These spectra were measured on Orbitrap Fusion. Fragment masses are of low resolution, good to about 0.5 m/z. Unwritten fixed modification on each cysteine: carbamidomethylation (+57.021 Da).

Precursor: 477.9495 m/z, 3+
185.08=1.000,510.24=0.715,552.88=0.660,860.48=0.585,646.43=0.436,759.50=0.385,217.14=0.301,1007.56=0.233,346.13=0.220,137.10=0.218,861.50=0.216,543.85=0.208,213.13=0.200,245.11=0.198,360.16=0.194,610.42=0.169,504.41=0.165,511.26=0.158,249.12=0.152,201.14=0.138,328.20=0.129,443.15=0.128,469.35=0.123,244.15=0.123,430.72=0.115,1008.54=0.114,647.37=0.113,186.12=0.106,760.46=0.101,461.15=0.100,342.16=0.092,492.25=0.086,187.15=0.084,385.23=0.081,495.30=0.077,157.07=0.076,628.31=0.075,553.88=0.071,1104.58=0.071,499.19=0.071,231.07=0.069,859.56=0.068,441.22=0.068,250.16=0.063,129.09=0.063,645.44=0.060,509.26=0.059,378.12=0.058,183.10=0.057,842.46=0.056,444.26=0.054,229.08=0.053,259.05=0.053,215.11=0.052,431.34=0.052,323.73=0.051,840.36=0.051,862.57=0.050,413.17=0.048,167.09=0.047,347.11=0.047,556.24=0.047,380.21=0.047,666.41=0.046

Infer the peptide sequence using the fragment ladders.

A neutral mass of 1430.827 Da follows from the precursor at m/z 477.9495 with charge 3+.

y ladder from the C-terminus, baseline water + proton = 19.018:
y? 185.08: +166.06 = a gap, not read here
y? 413.17: +228.09 = a gap that fits D + L/I, or E + V, or M + P, or N + N (order open)
y? 510.24: +97.07 = P
y? 646.43: +136.19 = a gap, not read here
y? 759.50: +113.07 = L/I
y? 860.48: +100.98 = T
y? 1007.56: +147.08 = F
y? 1104.58: +97.02 = P
Spacing between the final y ion and MH+: 327.25 = a gap, not read here

b series, read from the N-terminus, starting from a proton (1.007):
b2 213.13: +212.12 = a gap that fits D + P, or L/I + V (order open)
b3 328.20: +115.07 = D

That gives <212.12>DPFTL<136.19>P<228.09><166.06>; these steps do not settle the rest. Any L could be I.

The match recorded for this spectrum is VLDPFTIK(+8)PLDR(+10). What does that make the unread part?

VL accounts for the 212.12 gap (calc. 212.152).
K(+8) accounts for the 136.19 gap (calc. 136.109).
LD accounts for the 228.09 gap (calc. 228.111).
R(+10) accounts for the 166.06 gap (calc. 166.109).
Peptide mass: 1430.825 Da (calculated).

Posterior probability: 0.99
Explained peaks: 167.09 y1-H2O | 185.08 y1 | 213.13 b2 | 323.73 y5^2 | 328.20 b3 | 380.21 y6^2 | 413.17 y3 | 430.72 y7^2 | 492.25 y4-H2O | 495.30 y8-H2O^2 | 504.41 y8^2 | 510.24 y4 | 511.26 y4 isotope | 543.85 y9-H2O^2 | 552.88 y9^2 | 610.42 y10^2 | 628.31 y5-H2O | 646.43 y5 | 647.37 y5 isotope | 759.50 y6 | 760.46 y6 isotope | 842.46 y7-H2O | 860.48 y7 | 861.50 y7 isotope | 1007.56 y8 | 1008.54 y8 isotope | 1104.58 y9